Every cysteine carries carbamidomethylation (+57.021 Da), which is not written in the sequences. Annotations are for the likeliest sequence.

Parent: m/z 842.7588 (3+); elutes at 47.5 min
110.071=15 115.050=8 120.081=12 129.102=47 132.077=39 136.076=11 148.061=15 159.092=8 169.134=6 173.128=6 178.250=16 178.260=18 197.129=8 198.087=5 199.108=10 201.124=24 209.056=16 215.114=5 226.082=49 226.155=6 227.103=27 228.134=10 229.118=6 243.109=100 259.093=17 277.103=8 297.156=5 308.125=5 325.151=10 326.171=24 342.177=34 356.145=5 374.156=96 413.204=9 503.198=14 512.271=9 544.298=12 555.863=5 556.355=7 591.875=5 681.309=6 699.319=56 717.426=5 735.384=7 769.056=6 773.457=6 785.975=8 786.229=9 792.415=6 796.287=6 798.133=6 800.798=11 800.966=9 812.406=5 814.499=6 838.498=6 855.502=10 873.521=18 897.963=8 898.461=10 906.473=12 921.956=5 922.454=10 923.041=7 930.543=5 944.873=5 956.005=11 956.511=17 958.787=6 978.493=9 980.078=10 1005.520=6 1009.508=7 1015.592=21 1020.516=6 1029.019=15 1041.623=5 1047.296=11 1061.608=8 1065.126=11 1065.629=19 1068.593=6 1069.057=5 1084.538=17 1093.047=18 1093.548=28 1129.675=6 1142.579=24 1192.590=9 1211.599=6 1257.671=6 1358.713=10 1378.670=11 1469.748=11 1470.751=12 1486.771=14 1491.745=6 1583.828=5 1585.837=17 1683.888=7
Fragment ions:
m/z 148.061: y1
m/z 277.103: y2
m/z 374.156: y3
m/z 503.198: y4
m/z 699.319: y6
m/z 812.406: y7
m/z 1192.590: y10
m/z 1378.670: y11
m/z 1491.745: y12
m/z 921.956: y15++
m/z 978.493: y16++
m/z 1029.019: y17++
m/z 1093.047: y18++
m/z 1142.579: y19++
m/z 243.109: b2
m/z 342.177: b3
m/z 259.093: y2-H2O
m/z 356.145: y3-H2O
m/z 681.309: y6-H2O
m/z 1020.516: y17-NH3++
m/z 1084.538: y18-NH3++
m/z 226.082: b2-NH3
m/z 325.151: b3-NH3
m/z 215.114: a2
m/z 169.134: internal-PV-CO
m/z 197.129: internal-PV
m/z 199.108: internal-EP-CO
m/z 201.124: internal-VE-CO
m/z 227.103: internal-EP
m/z 228.134: internal-QV
m/z 229.118: internal-VE
m/z 326.171: internal-PVE
m/z 110.071: imm. H
m/z 136.076: imm. Y
m/z 159.092: imm. W
m/z 922.454: y15++ M+1
m/z 1093.548: y18++ M+1
Hits: {"NQVQTLTSYLWSRHLPVEPEE": 0.99}
Mass error: -0.2 ppm; Bond coverage: 14 of 20; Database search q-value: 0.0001; Precursor neutral mass: 2525.255 Da

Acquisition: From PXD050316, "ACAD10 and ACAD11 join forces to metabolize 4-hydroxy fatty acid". organism=Homo sapiens. Conditions of this sample: material: cell lysate affinity pull-down; extract: anti-HA pull-down. Protease used: Glu-C. Instrument used: Orbitrap Fusion Lumos. Fragmentation used: HCD.